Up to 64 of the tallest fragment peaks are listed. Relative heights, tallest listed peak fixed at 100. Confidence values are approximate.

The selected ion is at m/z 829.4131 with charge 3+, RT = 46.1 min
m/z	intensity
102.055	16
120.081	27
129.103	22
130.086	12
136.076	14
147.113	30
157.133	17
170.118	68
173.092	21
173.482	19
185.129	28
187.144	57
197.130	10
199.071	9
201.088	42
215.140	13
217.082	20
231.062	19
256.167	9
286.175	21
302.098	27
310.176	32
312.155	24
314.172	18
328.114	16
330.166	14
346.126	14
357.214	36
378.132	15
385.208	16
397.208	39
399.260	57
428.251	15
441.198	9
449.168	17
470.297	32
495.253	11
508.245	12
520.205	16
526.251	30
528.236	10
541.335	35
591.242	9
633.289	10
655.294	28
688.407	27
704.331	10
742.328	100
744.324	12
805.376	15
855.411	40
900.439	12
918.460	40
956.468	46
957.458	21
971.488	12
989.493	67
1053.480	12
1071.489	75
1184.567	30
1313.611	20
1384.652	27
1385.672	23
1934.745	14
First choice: LAK(+86.04)AAFDDAIAELDTLSEESYK
Chance of being right: 90%
Alternatives: none
Chemical formula: C110H172N24O41 | Mass error: +2.5 ppm | Organism: Mus musculus | Stretches of unproven order: L1-A2
Annotation: 147.113 (y(1) +K), 310.176 (y(2) +Y), 397.208 (y(3) +S), 526.251 (y(4) +E), 655.294 (y(5) +E), 742.328 (y(6) +S), 855.411 (y(7) +L), 956.468 (y(8) +T), 1071.489 (y(9) +D), 1184.567 (y(10) +L), 1313.611 (y(11) +E), 1384.652 (y(12) +A), 185.129 (b(2) +LA), 399.260 (b(3) +K(+86.04)), 470.297 (b(4) +A), 541.335 (b(5) +A), 688.407 (b(6) +F), 918.460 (b(8) +DD), 989.493 (b(9) +A), 495.253 (b(9)²⁺), 129.103 (y(1)-H2O), 130.086 (y(1)-NH3), 508.245 (y(4)-H2O), 1053.480 (y(9)-H2O), 900.439 (b(8)-H2O), 971.488 (b(9)-H2O), 157.133 (a(2)), 173.092 (internal AE-CO), 187.144 (internal TL-CO), 197.130 (internal TL-H2O), 199.071 (internal DT-H2O), 201.088 (internal AE), 215.140 (internal TL), 217.082 (internal DT), 231.062 (internal DD), 256.167 (internal AIA), 286.175 (internal AK(+86.04)), 302.098 (internal DDA), 312.155 (internal LDT-H2O), 314.172 (internal IAE), 328.114 (internal SEE-H2O), 330.166 (internal LDT), 346.126 (internal SEE), 357.214 (internal AK(+86.04)A), 378.132 (internal FDD), 385.208 (internal AIAE), 428.251 (internal AK(+86.04)AA), 449.168 (internal AFDD), 102.055 (immonium E), 120.081 (immonium F), 136.076 (immonium Y)

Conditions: Sample: Mus musculus. Protease for the digest: trypsin. Run on Q Exactive Plus, fragmented with HCD.